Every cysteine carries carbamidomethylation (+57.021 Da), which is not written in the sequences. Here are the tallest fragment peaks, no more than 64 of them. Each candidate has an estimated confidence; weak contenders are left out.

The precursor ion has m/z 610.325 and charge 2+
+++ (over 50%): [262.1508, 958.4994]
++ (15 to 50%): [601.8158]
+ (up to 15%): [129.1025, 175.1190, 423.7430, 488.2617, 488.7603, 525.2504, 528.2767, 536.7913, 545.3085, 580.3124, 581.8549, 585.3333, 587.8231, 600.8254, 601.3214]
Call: FPESRLLDSR, probability 99%
Elemental formula: C53H86N16O17; Matched intensity: 95%
Peaks accounted for: 175.12 [y1+], 262.15 [y2+], 423.74 [y7++], 488.26 [y8++], 488.76 [y8++ isotope], 528.28 [y9-NH3++], 536.79 [y9++], 585.33 [y5-H2O+], 601.32 [prec-H2O++], 601.82 [prec-NH3++], 958.50 [b8+]

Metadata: Sample conditions: run type: standard. Fragmentation type: HCD. Material: synthetic peptides.